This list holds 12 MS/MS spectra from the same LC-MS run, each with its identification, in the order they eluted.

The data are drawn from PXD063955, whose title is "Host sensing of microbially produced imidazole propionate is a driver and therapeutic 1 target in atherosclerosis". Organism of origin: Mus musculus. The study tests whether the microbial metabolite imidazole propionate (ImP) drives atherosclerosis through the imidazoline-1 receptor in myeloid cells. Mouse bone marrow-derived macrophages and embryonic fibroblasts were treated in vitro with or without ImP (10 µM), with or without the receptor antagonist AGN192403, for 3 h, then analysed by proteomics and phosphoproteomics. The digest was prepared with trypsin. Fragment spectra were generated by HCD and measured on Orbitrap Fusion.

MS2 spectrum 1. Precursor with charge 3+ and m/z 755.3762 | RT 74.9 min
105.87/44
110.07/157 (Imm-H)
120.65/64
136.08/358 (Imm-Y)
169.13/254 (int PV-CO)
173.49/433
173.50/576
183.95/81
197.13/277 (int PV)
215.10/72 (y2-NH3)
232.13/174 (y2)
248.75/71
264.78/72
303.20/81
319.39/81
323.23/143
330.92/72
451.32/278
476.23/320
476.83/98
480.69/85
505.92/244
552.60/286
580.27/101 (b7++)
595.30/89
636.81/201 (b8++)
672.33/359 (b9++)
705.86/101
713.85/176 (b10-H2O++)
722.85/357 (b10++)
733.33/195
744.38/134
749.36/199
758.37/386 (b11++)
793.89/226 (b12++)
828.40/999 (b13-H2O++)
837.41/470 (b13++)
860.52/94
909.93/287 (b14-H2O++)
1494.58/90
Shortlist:
1. (+304.21)-DRDNHC(+57.02)GLATAASYPVVN [0.90]
Formula: C89[13C]7H151N27[15N]2O32S; Theoretical neutral mass: 2263.0976 Da; Explained intensity: 55%; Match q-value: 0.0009; Measured neutral mass: 2263.107 Da

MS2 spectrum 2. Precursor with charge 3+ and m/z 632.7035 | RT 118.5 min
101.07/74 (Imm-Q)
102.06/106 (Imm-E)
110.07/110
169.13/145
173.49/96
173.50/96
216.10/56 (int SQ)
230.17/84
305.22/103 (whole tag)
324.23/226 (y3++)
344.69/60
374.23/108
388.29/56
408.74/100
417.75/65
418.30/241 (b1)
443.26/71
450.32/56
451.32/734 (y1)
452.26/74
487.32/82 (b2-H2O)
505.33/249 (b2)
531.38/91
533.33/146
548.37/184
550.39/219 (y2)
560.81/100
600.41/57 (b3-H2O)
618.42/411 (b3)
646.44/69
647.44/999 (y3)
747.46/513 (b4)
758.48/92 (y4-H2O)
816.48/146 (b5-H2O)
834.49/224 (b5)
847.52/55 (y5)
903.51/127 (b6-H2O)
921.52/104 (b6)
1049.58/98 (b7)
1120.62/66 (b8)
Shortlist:
1. (+304.21)-ISLESSQAEPVK(+304.21) [0.99]
Formula: C71[13C]14H144N16[15N]4O27; Theoretical neutral mass: 1895.0861 Da; Explained intensity: 74%; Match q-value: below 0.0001; Measured neutral mass: 1895.089 Da

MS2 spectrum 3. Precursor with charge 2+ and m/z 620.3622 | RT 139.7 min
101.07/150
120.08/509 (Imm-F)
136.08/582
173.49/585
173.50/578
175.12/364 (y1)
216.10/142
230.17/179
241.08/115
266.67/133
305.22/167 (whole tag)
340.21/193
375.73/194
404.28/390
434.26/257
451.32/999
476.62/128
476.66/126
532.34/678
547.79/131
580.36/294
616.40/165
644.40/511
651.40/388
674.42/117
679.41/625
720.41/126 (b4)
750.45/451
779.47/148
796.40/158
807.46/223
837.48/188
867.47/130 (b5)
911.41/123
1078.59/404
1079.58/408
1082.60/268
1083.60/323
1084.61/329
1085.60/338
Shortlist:
1. (+304.21)-AVMNFVVR [0.85]
Formula: C50[13C]7H95N13[15N]2O13S; Theoretical neutral mass: 1238.7130 Da; Explained intensity: 11%; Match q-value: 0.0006; Measured neutral mass: 1238.710 Da

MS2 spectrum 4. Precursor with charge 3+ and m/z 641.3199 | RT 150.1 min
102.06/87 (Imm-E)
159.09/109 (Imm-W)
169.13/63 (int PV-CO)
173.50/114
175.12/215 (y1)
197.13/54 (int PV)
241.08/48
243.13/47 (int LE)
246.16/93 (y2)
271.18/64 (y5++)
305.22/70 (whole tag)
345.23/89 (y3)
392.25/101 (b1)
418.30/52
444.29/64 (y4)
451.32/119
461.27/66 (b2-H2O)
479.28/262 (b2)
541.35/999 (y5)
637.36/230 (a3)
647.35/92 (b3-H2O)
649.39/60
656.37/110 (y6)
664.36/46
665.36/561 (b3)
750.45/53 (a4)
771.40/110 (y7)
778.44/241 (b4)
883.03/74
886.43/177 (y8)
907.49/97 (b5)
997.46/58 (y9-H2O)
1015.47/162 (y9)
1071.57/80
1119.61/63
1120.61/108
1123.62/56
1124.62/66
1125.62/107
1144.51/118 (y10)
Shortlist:
1. (+304.21)-SSWLEEDDDPVVAR [0.99]
Formula: C77[13C]7H129N19[15N]2O30; Theoretical neutral mass: 1920.9390 Da; Explained intensity: 82%; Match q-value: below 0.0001; Measured neutral mass: 1920.938 Da

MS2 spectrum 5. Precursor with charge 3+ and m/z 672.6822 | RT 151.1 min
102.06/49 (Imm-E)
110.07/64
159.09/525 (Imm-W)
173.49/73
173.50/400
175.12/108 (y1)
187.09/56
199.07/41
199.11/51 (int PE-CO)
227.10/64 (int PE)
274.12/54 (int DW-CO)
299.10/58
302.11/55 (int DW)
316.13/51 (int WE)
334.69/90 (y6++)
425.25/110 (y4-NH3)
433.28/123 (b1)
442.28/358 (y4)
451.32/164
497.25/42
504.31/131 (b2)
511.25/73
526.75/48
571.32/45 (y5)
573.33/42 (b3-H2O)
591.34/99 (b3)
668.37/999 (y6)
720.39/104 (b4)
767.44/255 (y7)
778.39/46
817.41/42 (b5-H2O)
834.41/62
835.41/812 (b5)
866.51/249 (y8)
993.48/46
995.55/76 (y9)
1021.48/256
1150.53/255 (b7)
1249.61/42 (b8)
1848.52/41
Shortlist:
1. (+304.21)-QASEDWEVVPEPVAR [0.99]
Formula: C83[13C]7H139N21[15N]2O29; Theoretical neutral mass: 2015.0285 Da; Explained intensity: 77%; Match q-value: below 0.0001; Measured neutral mass: 2015.025 Da

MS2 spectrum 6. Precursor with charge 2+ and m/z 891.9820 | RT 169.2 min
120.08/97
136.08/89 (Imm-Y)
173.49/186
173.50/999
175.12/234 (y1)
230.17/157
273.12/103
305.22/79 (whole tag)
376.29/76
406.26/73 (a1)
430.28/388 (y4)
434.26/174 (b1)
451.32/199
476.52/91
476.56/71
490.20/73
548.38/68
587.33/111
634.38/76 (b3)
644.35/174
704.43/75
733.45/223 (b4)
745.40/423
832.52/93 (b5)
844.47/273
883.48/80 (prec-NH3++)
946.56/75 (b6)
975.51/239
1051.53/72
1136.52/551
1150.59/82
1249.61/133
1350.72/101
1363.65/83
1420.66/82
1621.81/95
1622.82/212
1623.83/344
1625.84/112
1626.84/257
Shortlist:
1. (+304.21)-ESLVVNYEDLAAR [0.99]
Formula: C72[13C]7H128N18[15N]2O26; Theoretical neutral mass: 1781.9484 Da; Explained intensity: 22%; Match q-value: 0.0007; Measured neutral mass: 1781.949 Da

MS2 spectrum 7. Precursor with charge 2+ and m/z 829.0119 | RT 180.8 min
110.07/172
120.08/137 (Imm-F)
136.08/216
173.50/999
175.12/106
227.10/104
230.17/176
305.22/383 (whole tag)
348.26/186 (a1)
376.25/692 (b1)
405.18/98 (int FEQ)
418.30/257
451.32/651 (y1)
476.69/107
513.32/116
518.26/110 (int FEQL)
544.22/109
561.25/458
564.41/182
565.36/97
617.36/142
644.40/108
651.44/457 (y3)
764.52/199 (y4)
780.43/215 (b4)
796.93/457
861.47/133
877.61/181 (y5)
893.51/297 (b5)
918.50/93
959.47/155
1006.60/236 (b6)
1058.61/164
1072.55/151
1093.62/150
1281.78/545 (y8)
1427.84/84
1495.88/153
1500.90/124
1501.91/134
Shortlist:
1. (+304.21)-AFEQLLVTK(+304.21) [0.98]
Formula: C65[13C]14H131N13[15N]4O20; Theoretical neutral mass: 1656.0107 Da; Explained intensity: 46%; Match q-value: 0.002; Measured neutral mass: 1656.009 Da

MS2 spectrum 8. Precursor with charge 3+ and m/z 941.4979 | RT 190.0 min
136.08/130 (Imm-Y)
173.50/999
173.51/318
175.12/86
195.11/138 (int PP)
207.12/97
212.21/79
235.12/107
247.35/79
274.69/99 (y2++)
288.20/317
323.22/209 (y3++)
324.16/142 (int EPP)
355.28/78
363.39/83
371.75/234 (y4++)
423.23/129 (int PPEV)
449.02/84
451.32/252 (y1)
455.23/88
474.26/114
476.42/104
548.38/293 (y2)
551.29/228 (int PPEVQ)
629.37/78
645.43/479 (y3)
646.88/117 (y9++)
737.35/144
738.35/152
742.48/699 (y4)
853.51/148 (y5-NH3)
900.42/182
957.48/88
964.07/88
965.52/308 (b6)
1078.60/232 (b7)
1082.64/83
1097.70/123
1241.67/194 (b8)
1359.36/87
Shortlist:
1. (+304.21)-TLTETDLYC(+57.02)EPPEVQPPPK(+304.21) [0.90]
Formula: C114[13C]14H202N24[15N]4O40S; Theoretical neutral mass: 2821.4705 Da; Explained intensity: 52%; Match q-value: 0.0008; Measured neutral mass: 2821.472 Da

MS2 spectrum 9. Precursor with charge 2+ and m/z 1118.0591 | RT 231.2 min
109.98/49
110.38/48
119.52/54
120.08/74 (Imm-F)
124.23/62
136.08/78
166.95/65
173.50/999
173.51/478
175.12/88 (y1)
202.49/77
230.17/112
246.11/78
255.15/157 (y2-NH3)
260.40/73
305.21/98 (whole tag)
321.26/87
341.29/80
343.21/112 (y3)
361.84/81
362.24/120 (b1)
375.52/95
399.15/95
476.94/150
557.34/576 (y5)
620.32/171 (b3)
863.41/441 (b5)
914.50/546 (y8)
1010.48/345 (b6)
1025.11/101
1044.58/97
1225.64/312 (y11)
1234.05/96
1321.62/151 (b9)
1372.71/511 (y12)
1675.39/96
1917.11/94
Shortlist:
1. (+304.21)-GEEQDFPVDLEDTIAPR [0.99]
Formula: C91[13C]7H152N22[15N]2O35; Theoretical neutral mass: 2234.1027 Da; Explained intensity: 53%; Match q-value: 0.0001; Measured neutral mass: 2234.104 Da

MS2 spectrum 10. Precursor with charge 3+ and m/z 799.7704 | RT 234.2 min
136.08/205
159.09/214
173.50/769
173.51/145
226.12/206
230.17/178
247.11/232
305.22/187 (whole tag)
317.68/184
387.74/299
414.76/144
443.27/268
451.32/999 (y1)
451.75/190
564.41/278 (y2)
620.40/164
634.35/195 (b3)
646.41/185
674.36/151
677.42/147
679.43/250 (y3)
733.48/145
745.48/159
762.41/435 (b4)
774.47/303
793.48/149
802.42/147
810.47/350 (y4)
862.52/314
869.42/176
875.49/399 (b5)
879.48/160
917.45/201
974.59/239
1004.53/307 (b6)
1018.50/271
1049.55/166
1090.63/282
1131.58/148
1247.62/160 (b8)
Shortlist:
1. (+304.21)-SNQQLEQDLNLMDIK(+304.21) [0.99]
Formula: C90[13C]14H175N23[15N]4O34S; Theoretical neutral mass: 2396.2867 Da; Explained intensity: 35%; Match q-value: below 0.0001; Measured neutral mass: 2396.289 Da

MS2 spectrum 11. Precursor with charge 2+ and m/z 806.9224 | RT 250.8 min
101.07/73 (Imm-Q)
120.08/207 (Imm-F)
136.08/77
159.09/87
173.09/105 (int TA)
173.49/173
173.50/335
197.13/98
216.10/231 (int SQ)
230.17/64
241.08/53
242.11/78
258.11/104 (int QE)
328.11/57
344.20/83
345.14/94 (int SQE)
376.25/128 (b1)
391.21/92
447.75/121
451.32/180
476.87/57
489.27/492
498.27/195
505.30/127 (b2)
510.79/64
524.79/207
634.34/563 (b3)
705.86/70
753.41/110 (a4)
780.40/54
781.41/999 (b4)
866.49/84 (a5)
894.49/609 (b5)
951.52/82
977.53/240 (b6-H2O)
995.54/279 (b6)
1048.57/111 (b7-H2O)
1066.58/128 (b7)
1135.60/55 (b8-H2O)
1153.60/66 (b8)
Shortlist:
1. (+304.21)-AEEFLTASQEAL [0.99]
Formula: C65[13C]7H114N14[15N]2O25; Theoretical neutral mass: 1611.8317 Da; Explained intensity: 61%; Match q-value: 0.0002; Measured neutral mass: 1611.830 Da

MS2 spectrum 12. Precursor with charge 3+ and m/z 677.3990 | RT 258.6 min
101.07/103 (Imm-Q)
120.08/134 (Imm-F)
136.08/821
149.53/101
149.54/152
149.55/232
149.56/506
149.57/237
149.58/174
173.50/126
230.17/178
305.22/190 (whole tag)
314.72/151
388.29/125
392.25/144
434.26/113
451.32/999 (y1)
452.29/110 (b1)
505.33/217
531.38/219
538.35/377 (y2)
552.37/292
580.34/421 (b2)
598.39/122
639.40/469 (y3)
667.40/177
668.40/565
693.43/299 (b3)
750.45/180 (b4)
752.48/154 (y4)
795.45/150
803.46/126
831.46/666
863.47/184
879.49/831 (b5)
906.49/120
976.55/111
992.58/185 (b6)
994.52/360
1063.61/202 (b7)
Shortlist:
1. (+304.21)-FQIGELANTLTSK(+304.21) [0.99]
Formula: C79[13C]14H154N18[15N]4O27; Theoretical neutral mass: 2029.1705 Da; Explained intensity: 42%; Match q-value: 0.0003; Measured neutral mass: 2029.175 Da